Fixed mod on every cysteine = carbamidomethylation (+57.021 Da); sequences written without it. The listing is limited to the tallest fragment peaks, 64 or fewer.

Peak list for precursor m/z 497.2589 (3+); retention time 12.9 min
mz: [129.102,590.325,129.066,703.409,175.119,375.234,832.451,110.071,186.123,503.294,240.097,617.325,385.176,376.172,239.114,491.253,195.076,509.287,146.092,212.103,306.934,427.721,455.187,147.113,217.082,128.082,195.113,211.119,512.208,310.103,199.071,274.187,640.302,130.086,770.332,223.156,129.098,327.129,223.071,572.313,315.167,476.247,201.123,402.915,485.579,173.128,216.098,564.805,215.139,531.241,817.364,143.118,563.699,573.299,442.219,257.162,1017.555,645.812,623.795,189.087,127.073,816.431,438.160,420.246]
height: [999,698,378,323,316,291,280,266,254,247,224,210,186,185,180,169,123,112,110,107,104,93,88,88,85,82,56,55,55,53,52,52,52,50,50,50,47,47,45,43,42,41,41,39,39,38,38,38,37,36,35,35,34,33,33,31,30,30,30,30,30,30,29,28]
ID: QQSEGKEISQTVR
Assignment confidence: 99%
Molecular formula: C60H104N20O24; Monoisotopic mass: 1488.7532 Da; Precursor error: +1.1 ppm; Share of listed intensity explained: 56%; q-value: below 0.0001; Protein match: Cell wall lytic enzyme (VSAL_I1622, B6EMC4); Residues: 56-68; Protein's organism: Aliivibrio salmonicida; Order not fixed by the main ion series: S3-E4, G5-K6
Peak identities:
* 590.325 = y5
* 703.409 = y6
* 175.119 = y1
* 375.234 = y3
* 832.451 = y7
* 186.123 = internal GK
* 503.294 = y4
* 240.097 = b2-NH3
* 617.325 = y11++
* 385.176 = b7-H2O++
* 239.114 = b2-H2O
* 491.253 = prec-H2O+++
* 509.287 = y9++
* 455.187 = b4-H2O
* 217.082 = internal SE
* 512.208 = b5-H2O
* 199.071 = internal SE-H2O
* 274.187 = y2
* 640.302 = b6-H2O
* 770.332 = b7-NH3
* 327.129 = b3-NH3
* 572.313 = y5-H2O
* 315.167 = internal EGK
* 201.123 = internal IS
* 173.128 = internal IS-CO
* 216.098 = internal QS
* 564.805 = y10-H2O++
* 573.299 = y5-NH3
* 257.162 = y2-NH3
* 189.087 = internal SE-CO

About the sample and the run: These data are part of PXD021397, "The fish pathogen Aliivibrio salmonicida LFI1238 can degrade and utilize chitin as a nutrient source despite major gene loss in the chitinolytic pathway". Source species: Aliivibrio salmonicida LFI1238. Protein cleavage by trypsin. Acquisition details: instrument Q Exactive, fragmentation HCD.